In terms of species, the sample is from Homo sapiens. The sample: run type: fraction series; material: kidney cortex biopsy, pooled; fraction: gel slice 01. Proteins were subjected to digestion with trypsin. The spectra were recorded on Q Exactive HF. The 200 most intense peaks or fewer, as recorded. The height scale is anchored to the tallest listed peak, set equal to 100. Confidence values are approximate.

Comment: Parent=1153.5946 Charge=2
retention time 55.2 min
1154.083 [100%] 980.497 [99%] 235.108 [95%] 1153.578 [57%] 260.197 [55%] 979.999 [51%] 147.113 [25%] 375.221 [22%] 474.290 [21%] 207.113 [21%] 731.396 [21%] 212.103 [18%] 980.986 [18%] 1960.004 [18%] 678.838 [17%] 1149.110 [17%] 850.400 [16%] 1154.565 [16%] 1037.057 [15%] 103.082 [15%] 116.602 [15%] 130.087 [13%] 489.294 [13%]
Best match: AYIPNFESGRNNLVQEVDLK
Confidence in the match: probable, 90%
PTMs: none; Molecular formula: C102H160N28O33; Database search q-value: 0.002; From protein: Low-density lipoprotein receptor-related protein 2 (LRP2, P98164); Species: Homo sapiens; Precursor neutral mass: 2305.175 Da; Residues the ladder does not order: A1-Y2, P4-V14, Q15-E16
Assigned peaks:
- 130.087: y1-NH3
- 147.113: y1
- 207.113: a2
- 212.103: int(PN)
- 235.108: b2
- 260.197: y2
- 375.221: y3
- 474.290: y4
- 731.396: y6
- 979.999: y17^2+
- 980.497: y17^2+ isotope